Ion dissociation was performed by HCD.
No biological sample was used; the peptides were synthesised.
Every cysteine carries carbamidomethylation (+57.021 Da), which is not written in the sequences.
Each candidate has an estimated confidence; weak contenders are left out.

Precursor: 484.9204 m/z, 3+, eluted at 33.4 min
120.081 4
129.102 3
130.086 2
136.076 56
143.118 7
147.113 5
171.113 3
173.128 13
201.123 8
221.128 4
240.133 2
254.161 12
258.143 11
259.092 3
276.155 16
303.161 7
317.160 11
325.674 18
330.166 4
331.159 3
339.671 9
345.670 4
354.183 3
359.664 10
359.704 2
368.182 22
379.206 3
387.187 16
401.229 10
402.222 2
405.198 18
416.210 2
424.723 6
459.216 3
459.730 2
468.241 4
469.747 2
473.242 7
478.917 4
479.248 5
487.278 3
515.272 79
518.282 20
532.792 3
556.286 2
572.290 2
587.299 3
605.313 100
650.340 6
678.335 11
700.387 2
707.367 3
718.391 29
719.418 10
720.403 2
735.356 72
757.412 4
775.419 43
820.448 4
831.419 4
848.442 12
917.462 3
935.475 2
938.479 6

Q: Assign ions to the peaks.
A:
- y1, 147.11
- y2, 276.16
- y3, 405.20
- y4, 518.28
- y5, 605.31
- y5++, 303.16
- y6, 718.39
- y6++, 359.70
- y7, 775.42
- y8, 938.48
- y8++, 469.75
- b2, 254.16
- b3, 401.23
- b4, 515.27
- b4++, 258.14
- b5, 678.34
- b5++, 339.67
- b6, 735.36
- b6++, 368.18
- b7, 848.44
- b7++, 424.72
- b8, 935.48
- b8++, 468.24
- y1-H2O, 129.10
- y1-NH3, 130.09
- y3-H2O, 387.19
- y5-H2O, 587.30
- y6-H2O, 700.39
- y7-H2O, 757.41
- y7-H2O++, 379.21
- b5-NH3++, 331.16
- b7-NH3, 831.42
- b7-NH3++, 416.21
- b8-H2O, 917.46
- b8-NH3++, 459.73
- a4, 487.28
- a5, 650.34
- a7, 820.45
- precursor-H2O+++, 478.92
- precursor-NH3+++, 479.25
- int. GL-CO, 143.12
- int. GL, 171.11
- int. LS-CO, 173.13
- int. LS, 201.12
- int. EE, 259.09
- int. SIE, 330.17
- imm(F), 120.08
- imm(Y), 136.08

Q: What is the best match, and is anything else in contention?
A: RPFNYGLSIEEK
Match confidence: almost certain, 99%

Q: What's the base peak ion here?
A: The identity of the m/z 605.313 peak is y5: the last 5 residues (SIEEK), charge 1+.

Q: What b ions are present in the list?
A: b2, b3, b4, b5, b6, b7 and b8.

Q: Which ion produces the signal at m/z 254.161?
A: Peak m/z 254.161 -> b2: the first 2 residues (RP), charge 1+.

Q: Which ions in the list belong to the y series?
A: y1, y2, y3, y4, y5, y6, y7 and y8.